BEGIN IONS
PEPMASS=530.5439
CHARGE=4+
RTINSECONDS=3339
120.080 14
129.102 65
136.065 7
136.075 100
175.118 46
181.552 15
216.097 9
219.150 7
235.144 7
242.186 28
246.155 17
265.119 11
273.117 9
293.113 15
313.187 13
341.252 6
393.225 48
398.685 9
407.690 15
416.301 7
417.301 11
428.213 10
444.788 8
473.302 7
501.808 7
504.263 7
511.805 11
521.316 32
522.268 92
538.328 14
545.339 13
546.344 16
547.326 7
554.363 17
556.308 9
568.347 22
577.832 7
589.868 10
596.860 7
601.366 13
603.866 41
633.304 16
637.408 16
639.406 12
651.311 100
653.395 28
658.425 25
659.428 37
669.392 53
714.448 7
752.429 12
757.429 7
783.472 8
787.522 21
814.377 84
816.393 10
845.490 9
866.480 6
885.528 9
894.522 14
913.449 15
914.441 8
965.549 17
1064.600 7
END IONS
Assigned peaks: {"120.080": "immonium F", "136.075": "immonium Y", "175.118": "y1", "219.150": "b5-H2O^2+", "242.186": "b2", "246.155": "y2", "265.119": "int(YE-CO)", "293.113": "int(YE)", "313.187": "int(QLA)", "341.252": "b3", "393.225": "y3", "398.685": "y6-H2O^2+", "407.690": "y6^2+", "504.263": "y4-H2O", "511.805": "b10^2+", "522.268": "y4", "554.363": "b6", "568.347": "b11^2+", "603.866": "b12^2+", "633.304": "y5-H2O", "637.408": "int(PKQLAV)", "651.311": "y5", "653.395": "b13^2+", "669.392": "b7", "814.377": "y6", "913.449": "y7"}
Best hit: LKVGGVDPKQLAVYEEFAR (almost certain, 99%)
Molecular formula: C97H155N25O28; Mass error: -0.4 ppm; Share of listed intensity explained: 62%; Cleavages seen: 13 of 18; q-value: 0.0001; From protein: CCR4-NOT transcription complex subunit 1 (CNOT1, A5YKK6); Taxon: Homo sapiens

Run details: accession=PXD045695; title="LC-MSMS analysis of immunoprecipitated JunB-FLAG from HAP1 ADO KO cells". This sample is of Homo sapiens origin. The study asks whether N-terminal cysteine proteins are acetylated by NatA or oxidised by the oxygen-sensing enzyme ADO. Here, FLAG-tagged JunB was immunoprecipitated from ADO knockout HAP1 cells treated with control siRNA or siRNA against NAA10 or NAA20, with two biological replicates each. The JunB N-terminal acetylation status was then determined by LC-MS/MS. Experimental condition: strain: HAP1; material: cells; genotype: ADO knockout, transfected with JUNB-FLAG plasmid; health: chronic myelogenous leukemia derived cell line; treatment: non-targeting control siRNA; dose: 25 nM siRNA; medium: IMDM; extract: JUNB-FLAG immunoprecipitation (Flag-Trap), Arg-C digest. Mass spectrometer: Orbitrap Eclipse. Fragmentation method: HCD.